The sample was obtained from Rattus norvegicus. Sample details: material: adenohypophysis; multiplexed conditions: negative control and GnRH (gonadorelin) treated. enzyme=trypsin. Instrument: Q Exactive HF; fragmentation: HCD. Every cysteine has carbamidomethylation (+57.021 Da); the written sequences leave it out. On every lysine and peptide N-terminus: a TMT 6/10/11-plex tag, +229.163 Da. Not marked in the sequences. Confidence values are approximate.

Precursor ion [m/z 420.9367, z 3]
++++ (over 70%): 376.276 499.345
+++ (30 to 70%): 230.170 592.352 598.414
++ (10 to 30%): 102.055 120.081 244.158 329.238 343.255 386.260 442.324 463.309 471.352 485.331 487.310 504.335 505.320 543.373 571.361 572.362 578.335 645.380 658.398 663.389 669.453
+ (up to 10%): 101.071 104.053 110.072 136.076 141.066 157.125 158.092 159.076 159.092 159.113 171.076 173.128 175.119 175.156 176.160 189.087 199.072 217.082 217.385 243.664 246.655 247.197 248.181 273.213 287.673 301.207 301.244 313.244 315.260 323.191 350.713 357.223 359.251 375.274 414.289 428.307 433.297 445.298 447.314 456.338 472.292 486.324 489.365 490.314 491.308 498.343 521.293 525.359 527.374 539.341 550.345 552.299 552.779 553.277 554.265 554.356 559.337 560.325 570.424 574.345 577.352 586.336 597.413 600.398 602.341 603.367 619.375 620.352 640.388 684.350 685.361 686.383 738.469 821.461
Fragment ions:
m/z 376.276: y(1)
m/z 505.320: y(2)
m/z 592.352: y(3)
m/z 663.389: y(4)
m/z 329.238: b(1)
m/z 386.260: b(2)
m/z 499.345: b(3)
m/z 598.414: b(4)
m/z 669.453: b(5)
m/z 359.251: y(1)-NH3
m/z 487.310: y(2)-H2O
m/z 244.158: y(2)-H2O 2+
m/z 574.345: y(3)-H2O
m/z 287.673: y(3)-H2O 2+
m/z 645.380: y(4)-H2O
m/z 323.191: y(4)-H2O 2+
m/z 738.469: b(6)-H2O
m/z 301.244: a(1)
m/z 471.352: a(3)
m/z 141.066: int. AS-H2O
m/z 159.076: int. AS
m/z 189.087: int. SE-CO
m/z 199.072: int. SE-H2O
m/z 217.082: int. SE
m/z 102.055: imm(E)
m/z 230.170: tag ion
Candidate: VGLVASEK
ID confidence: high
Modifications: only the fixed ones
Molecular formula: C51[13C]8H103N11[15N]2O16
Share of listed intensity explained: 53%
Backbone bonds with an ion: 7 of 7
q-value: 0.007
Order taken from the database: none